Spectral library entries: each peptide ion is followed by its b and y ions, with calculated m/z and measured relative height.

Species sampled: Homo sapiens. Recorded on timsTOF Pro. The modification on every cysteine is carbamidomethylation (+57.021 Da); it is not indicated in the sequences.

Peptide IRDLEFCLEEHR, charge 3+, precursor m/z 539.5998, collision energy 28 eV
312.178   236 = y2+
342.177   225 = y5++
385.219   293 = b3+
387.711   164 = b6++
422.193   146 = y6++
441.220   425 = y3+
467.726   211 = b7++
498.303   432 = b4+
570.263   964 = y4+
627.346   1000 = b5+
683.347   507 = y5+
752.354   154 = y11++
774.414   325 = b6+
843.378   86 = y6+
934.445   121 = b7+
990.446   139 = y7+
1047.529   36 = b8+

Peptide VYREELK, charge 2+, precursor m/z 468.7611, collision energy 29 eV
260.197   551 = y2+
389.239   118 = y3+
419.240   444 = b3+
518.282   382 = y4+
548.283   146 = b4+
674.383   259 = y5+
677.325   1000 = b5+
790.409   433 = b6+
837.446   303 = y6+

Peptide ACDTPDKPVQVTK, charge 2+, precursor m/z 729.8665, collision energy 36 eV
347.229   933 = y3+
448.150   244 = b4+
475.287   267 = y4+
671.409   333 = y6+
885.377   600 = b8+
914.531   222 = y8+
1011.583   556 = y9+
1112.504   1000 = b10+
1211.573   600 = b11+

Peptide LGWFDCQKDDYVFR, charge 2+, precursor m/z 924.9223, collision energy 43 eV
322.187   1000 = y2+
357.192   488 = b3+
421.256   300 = y3+
504.261   125 = b4+
584.319   587 = y4+
619.287   350 = b5+
699.346   288 = y5+
814.373   325 = y6+
907.377   125 = b7+
942.468   288 = y7+
1070.526   137 = y8+
1150.499   262 = b9+
1230.557   675 = y9+

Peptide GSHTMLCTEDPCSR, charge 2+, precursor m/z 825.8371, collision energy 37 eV
282.120   266 = b3+
383.167   293 = b4+
422.182   234 = y3+
514.208   375 = b5+
519.234   1000 = y4+
627.292   326 = b6+
634.261   130 = y5+
763.304   310 = y6+
787.323   223 = b7+
864.352   54 = y7+
888.370   239 = b8+
1017.413   54 = b9+
1024.382   190 = y8+
1132.440   179 = b10+
1137.466   245 = y9+
1268.507   120 = y10+

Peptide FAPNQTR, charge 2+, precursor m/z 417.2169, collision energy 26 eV
276.167   329 = y2+
316.166   200 = b3+
404.225   212 = y3+
430.208   253 = b4+
518.268   512 = y4+
558.267   59 = b5+
615.321   1000 = y5+
686.358   188 = y6+

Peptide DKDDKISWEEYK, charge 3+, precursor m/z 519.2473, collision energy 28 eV
310.176   810 = y2+
358.185   821 = b6++
359.156   488 = b3+
439.219   440 = y3+
474.183   619 = b4+
541.779   405 = y8++
568.261   583 = y4+
599.293   512 = y9++
602.278   250 = b5+
623.783   548 = b10++
656.806   1000 = y10++
715.362   155 = b6+
754.341   119 = y5+
802.394   155 = b7+
841.373   440 = y6+
954.457   619 = y7+
988.473   274 = b8+

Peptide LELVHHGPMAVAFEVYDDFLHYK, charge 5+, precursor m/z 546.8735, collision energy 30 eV
243.134   135 = b2+
310.176   260 = y2+
356.218   290 = b3+
393.716   385 = b7++
442.243   65 = b8++
447.235   485 = y3+
469.224   275 = y7++
507.763   215 = b9++
543.282   1000 = b10++
550.756   250 = y8++
560.319   275 = y4+
592.345   155 = b5+
592.816   550 = b11++
600.290   315 = y9++
628.334   160 = b12++
664.812   210 = y10++
707.388   170 = y5+
729.404   225 = b6+
786.426   160 = b7+
822.414   220 = y6+
823.398   360 = y13++
937.441   360 = y7+
1014.519   55 = b9+
1085.556   50 = b10+
1100.505   255 = y8+